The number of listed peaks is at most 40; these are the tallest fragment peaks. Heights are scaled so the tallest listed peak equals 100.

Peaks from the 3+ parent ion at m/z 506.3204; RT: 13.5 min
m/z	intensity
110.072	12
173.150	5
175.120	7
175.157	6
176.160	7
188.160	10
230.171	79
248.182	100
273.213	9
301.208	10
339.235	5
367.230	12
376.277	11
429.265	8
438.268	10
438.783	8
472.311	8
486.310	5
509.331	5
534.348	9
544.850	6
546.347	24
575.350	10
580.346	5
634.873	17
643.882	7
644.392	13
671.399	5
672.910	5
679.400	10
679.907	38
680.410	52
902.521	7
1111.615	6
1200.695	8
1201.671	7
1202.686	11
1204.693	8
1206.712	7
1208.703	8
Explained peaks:
230.171 → tag ion
273.213 → a1
301.208 → b1
376.277 → y1
429.265 → b2
472.311 → a3
486.310 → b6^2
509.331 → y6^2
544.850 → y7^2
546.347 → y3
Peptide call: (tmt)-AQAGGK(tmt)P(ox)GK(tmt) (40%)
Neutral mass: 1515.939 Da

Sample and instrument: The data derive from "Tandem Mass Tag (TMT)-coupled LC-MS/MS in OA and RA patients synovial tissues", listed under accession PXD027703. The specimen is from Homo sapiens. Experimental condition: run type: fraction series; material: synovial tissue; mixed groups: rheumatoid arthritis pools and osteoarthritis pools; extract: high pH reversed-phase peptide fraction. The sample was digested using trypsin. Fragmentation: HCD; instrument: Q Exactive.